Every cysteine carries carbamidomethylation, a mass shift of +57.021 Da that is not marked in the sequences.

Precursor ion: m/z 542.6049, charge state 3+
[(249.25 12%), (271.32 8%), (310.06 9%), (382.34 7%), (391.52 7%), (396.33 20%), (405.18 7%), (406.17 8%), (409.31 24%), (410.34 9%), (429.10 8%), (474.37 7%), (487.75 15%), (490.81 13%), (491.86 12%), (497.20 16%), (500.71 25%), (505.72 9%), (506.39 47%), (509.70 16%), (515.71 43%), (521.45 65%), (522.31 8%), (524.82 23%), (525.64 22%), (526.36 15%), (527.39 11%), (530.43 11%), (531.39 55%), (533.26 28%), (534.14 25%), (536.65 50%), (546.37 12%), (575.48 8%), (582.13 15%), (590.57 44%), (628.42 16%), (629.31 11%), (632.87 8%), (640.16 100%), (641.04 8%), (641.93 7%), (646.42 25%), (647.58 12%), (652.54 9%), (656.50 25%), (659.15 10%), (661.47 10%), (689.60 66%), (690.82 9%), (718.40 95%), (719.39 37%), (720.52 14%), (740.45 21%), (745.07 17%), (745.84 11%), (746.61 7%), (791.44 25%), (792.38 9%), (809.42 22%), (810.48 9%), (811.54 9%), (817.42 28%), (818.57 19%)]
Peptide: M(+15.99)TVVQAYVGDVHYK
Chance of being right: 90%
Runners-up: KWMVTYVKES(+79.97)FK, probability 5%
Modified residues: oxidation on M1
Molecular formula: C73H112N18O22S
Intensity explained: 46%
Backbone bonds with an ion: 9 of 13
Stretches of unproven order: M1-T2, V4-Q5, V11-H12, Y13-K14
Assignments (best match): 310.06 (y2 +YK), 546.37 (y4 +VH), 661.47 (y5 +D), 718.40 (y6 +G), 817.42 (y7 +V), 409.31 (y7²⁺), 490.81 (y8²⁺ +Y), 526.36 (y9²⁺ +A), 640.16 (y11²⁺ +VQ), 689.60 (y12²⁺ +V), 249.25 (b2 +M(+15.99)T), 646.42 (b6), 809.42 (b7 +Y), 405.18 (b7²⁺), 659.15 (b12²⁺), 474.37 (b9-H2O²⁺), 590.57 (y10²⁺ or b11²⁺), 536.65 (parent-H2O³⁺), 647.58 (b6 iso1), 719.39 (y6 iso1), 810.48 (b7 iso1), 818.57 (y7 iso1)

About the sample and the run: The biological source of the sample is Mus musculus. The sample: material: forebrain plasma membrane. Source instrument: LTQ Orbitrap Velos. The fragment scans are low resolution (about ±0.5 m/z).